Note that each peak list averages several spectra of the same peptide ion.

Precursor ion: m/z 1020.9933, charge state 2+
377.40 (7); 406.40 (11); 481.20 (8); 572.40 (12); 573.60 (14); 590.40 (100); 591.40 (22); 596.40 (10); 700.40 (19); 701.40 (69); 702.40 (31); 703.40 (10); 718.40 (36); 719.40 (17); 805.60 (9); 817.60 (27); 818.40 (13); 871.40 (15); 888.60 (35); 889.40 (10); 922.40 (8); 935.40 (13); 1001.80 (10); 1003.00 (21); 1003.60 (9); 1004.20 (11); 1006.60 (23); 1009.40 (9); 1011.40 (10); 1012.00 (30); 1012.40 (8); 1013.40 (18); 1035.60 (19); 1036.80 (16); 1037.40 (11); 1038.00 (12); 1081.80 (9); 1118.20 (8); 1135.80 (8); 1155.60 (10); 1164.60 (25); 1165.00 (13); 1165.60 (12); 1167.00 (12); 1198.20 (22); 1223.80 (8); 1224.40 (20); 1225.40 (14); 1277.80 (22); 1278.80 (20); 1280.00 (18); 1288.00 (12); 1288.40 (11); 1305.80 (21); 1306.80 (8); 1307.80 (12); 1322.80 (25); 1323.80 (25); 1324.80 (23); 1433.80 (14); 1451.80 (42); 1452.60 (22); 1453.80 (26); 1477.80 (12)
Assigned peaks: y4 406.40, y6 590.40, y7 718.40, y8 817.60, y9 888.60, y10 1035.60, y11 1164.60, y12 1277.80, y14 1477.80, b9 1006.60, b12 1323.80, b13 1451.80, y6-H2O 572.40, b10-H2O 1135.80, b12-H2O 1305.80, b13-H2O 1433.80, precursor-H2O^2 1012.00, y6+i 591.40, y7+i 719.40, y8+i 818.40, y9+i 889.40, y12+i 1278.80, b12-H2O+i 1306.80, b12+i 1324.80
Proposed peptide: VTTM(ox)DAELEFAVQPSTTGK (very high)
Modifications: oxidation on M4
Chemical formula: C87H141N21O33S
Intensity explained: 49%
Order not fixed by the main ion series: V1-D5, A6-E7, P14-S15, T16-K19

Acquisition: Sample source (organism): Danio rerio. Fragmentation technique: CID. Fragment masses are of low resolution, good to about 0.5 m/z.